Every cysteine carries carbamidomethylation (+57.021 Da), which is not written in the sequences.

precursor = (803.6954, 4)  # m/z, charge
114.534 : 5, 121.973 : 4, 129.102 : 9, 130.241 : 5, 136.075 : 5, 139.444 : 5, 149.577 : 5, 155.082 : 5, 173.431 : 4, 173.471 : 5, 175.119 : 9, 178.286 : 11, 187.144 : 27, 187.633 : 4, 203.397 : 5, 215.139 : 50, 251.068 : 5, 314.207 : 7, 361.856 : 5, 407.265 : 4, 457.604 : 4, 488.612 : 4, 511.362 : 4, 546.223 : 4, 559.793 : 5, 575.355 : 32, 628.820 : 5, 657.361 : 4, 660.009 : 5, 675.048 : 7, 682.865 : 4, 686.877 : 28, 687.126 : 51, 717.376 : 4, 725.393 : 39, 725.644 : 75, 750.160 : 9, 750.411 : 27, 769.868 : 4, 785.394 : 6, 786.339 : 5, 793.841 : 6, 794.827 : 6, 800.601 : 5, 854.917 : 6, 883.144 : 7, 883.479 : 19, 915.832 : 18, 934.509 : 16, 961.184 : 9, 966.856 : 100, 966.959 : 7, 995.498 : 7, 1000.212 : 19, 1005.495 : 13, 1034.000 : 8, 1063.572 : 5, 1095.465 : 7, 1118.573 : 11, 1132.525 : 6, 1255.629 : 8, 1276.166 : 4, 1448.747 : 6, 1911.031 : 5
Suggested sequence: TLVPGPPGSSRPVKGQVVTVHLQTSLENGTR (confidence 0.90)
Molecular formula: C139H235N43O44
Calculated monoisotopic mass: 3210.7473 Da
Cleavages seen: 8 of 30
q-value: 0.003
Organism: Homo sapiens
Neutral mass: 3210.752 Da
Stretches of unproven order: T1-L2, G5-P6, P7-V20, Q23-T30
Ions assigned:
mz,ion
175.12,y1
1005.50,y9
1118.57,y10
559.79,y10^2
1255.63,y11
883.14,y25^3
934.51,y27^3
966.86,y28^3
725.39,y28^4
750.16,y29^4
215.14,b2
314.21,b3
187.14,a2
725.64,y28^4 iso1
750.41,y29^4 iso1
883.48,y25^3 iso1

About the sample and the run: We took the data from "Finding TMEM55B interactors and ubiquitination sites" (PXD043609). Biological source: Homo sapiens. The study asks how the lysosomal protein TMEM55B coordinates cellular responses to oxidative stress. GFP-tagged TMEM55B (wild type or the PPXY-motif mutant P66A) was immunoprecipitated from U2OS cells treated with or without sodium arsenite, and the interactors and ubiquitination sites of TMEM55B were identified by mass spectrometry. Conditions of this sample: strain: U2OS; material: cells; genotype: overexpression of TMEM55B-GFP; extract: GFP immunoprecipitation, gel bands. The proteins had been digested by trypsin. Which instrument and fragmentation? Orbitrap Fusion Lumos and HCD.